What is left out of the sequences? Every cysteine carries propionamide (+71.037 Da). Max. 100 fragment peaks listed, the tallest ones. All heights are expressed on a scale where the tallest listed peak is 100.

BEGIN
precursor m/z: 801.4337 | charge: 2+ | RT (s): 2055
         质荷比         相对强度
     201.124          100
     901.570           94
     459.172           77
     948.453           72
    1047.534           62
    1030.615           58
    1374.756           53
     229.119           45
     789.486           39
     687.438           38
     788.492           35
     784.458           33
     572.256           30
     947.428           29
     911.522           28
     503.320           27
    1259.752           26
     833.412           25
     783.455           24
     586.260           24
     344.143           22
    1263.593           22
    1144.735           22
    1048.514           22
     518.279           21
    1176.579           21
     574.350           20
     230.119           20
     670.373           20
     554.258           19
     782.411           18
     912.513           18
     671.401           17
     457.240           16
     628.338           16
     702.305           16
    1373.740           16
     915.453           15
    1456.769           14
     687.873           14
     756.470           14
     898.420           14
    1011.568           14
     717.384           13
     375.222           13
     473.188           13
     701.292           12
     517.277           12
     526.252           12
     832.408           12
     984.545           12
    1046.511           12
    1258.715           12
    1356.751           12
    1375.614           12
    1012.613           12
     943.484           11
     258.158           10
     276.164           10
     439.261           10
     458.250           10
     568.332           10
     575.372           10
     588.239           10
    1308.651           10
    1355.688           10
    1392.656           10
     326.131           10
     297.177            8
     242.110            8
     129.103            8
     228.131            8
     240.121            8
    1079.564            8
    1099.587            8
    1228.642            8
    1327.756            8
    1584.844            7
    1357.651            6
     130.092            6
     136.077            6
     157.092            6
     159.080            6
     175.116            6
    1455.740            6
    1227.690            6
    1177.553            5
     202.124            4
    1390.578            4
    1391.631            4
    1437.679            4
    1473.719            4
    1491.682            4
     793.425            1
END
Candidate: DIDDLELTLAKVEK - unlikely / DIDDLEITLAKVEK - unlikely / DIDDLELTIAKVEK - unlikely
The I/L forms fit the peaks equally well.
Measured neutral mass: 1600.853 Da
What each peak is, assuming the first:
m/z 375.222: y3
m/z 503.320: y4
m/z 574.350: y5
m/z 687.438: y6
m/z 788.492: y7
m/z 901.570: y8
m/z 1030.615: y9
m/z 1258.715: y11
m/z 1373.740: y12
m/z 229.119: b2
m/z 344.143: b3
m/z 459.172: b4
m/z 572.256: b5
m/z 701.292: b6
m/z 1455.740: b13
m/z 129.103: y1-H2O
m/z 1012.613: y9-H2O
m/z 1356.751: y12-NH3
m/z 326.131: b3-H2O
m/z 201.124: a2
m/z 473.188: int. DDLE

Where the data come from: Taxon: Dicentrarchus labrax. Experimental condition: run type: pooled QC. Proteins were subjected to digestion with trypsin. The instrument in this experiment was TripleTOF 5600.